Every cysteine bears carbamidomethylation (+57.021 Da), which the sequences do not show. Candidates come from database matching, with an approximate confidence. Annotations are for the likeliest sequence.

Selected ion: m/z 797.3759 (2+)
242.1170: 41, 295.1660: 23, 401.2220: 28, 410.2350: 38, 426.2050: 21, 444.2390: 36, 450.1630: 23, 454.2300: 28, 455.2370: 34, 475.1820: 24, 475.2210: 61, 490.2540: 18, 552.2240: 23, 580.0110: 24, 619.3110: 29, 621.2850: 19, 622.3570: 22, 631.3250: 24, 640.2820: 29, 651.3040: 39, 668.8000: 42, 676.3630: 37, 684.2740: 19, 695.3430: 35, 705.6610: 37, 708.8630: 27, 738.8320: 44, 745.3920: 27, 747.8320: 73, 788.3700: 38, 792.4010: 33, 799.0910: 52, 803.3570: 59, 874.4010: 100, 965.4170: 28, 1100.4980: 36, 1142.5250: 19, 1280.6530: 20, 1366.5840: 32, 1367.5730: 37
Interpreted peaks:
ion	m/z
y4	454.2300
y6 +AD	640.2820
y7 +Y	803.3570
y8 +A	874.4010
y12	1366.5840
y13++ +K	747.8320
b5	619.3110
y5-NH3	552.2240
y13-H2O++	738.8320
precursor-H2O++	788.3700
Peptide matches: {"VKDEFTAYADSYGK": "99%"}
PTMs: none
Monoisotopic mass: 1592.7359 Da
Mass error: +0.9 ppm
Intensity explained: 33%
Bonds covered: 7 of 13
Protein match: Methyltransferase (CHLRE_12g500500v5, A0A2K3D3B1)

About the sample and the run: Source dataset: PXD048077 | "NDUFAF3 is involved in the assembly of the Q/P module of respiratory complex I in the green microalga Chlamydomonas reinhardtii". The sample derives from Chlamydomonas reinhardtii. Proteolysis: trypsin. Measured on Q Exactive.